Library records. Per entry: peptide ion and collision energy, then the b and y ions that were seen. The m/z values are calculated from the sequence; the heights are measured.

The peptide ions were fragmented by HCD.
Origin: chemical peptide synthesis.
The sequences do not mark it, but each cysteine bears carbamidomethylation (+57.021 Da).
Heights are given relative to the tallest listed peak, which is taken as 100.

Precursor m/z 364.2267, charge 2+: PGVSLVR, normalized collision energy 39
155.081: 56 "b2"
175.119: 51 "y1"
254.150: 3 "b3"
274.187: 8 "y2"
341.182: 2 "b4"
387.271: 6 "y3"
474.303: 42 "y4"
573.372: 19 "y5"
630.393: 100 "y6"

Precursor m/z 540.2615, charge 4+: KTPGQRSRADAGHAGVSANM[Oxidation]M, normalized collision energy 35
150.058: 19 "y1"
230.150: 7 "b2"
297.094: 19 "y2"
454.904: 21 "b13+++"
478.583: 11 "b14+++"
497.591: 44 "b15+++"
530.613: 31 "b16+++"
549.294: 23 "b10++"
559.624: 40 "b17+++"
583.303: 36 "b18+++"
613.323: 14 "b12++"
621.317: 100 "b19+++"
681.853: 28 "b13++"
717.371: 13 "b14++"
745.882: 19 "b15++"
795.416: 14 "b16++"
874.451: 14 "b18++"
931.472: 24 "b19++"

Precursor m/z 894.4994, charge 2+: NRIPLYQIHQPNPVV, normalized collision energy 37
217.155: 10 "y2"
271.151: 43 "b2"
314.207: 98 "y3"
384.235: 28 "b3"
428.250: 9 "y4"
443.251: 20 "b7++"
481.288: 8 "b4"
499.793: 9 "b8++"
525.303: 19 "y5"
568.322: 51 "b9++"
594.372: 30 "b5"
632.352: 58 "b10++"
737.899: 30 "b12++"
757.436: 25 "b6"
786.426: 8 "b13++"
885.494: 77 "b7"
998.578: 100 "b8"
1135.637: 68 "b9"
1263.696: 54 "b10"
1474.791: 11 "b12"

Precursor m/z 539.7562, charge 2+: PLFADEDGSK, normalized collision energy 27
147.113: 11 "y1"
211.144: 55 "b2"
234.145: 3 "y2"
291.166: 9 "y3"
358.213: 11 "b3"
406.193: 3 "y4"
429.250: 3 "b4"
535.236: 5 "y5"
544.277: 4 "b5"
650.263: 8 "y6"
721.300: 28 "y7"
788.346: 3 "b7"
868.368: 100 "y8"
981.452: 24 "y9"